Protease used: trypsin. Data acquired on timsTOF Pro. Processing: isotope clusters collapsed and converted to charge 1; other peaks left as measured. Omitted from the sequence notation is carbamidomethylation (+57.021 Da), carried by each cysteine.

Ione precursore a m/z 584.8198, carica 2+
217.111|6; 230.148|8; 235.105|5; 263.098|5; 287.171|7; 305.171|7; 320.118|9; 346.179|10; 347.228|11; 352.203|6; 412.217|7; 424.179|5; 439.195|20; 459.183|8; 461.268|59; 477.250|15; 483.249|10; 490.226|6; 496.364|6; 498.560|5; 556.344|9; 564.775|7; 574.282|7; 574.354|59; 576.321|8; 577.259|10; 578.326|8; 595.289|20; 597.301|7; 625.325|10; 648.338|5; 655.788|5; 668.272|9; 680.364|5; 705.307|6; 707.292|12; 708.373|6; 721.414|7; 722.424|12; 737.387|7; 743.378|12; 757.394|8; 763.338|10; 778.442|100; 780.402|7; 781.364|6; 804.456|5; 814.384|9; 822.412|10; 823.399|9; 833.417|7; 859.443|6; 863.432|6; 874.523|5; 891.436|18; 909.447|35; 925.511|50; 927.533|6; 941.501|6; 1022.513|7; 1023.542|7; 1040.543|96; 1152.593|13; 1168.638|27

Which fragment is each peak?
y(8) (778.442); y(10) (1040.543); y(6) (574.354); y(5) (461.268); y(9) (925.511); b(9) (909.447); precursor (1168.638); b(5) (595.289); b(9)-H2O (891.436); y(3) (347.228); b(6)-NH3^2 (346.179); b(8) (822.412); y(6)-H2O (556.344); b(10) (1022.513); y(7) (721.414); b(6) (708.373)

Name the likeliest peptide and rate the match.
KN(+0.98)FGFIGGSLK
Posterior probability: 0.99

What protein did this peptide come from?
Collagen alpha-5(VI) chain (Col6a5, A6H584), residues 99 to 109; the same sequence is also encoded elsewhere (other genes: 1).

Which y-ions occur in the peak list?
y3, y5, y6, y7, y8, y9 and y10.

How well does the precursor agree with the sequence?
Calculated m/z: 584.8217; error: -3.2 ppm.

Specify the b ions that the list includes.
b5, b6, b8, b9 and b10.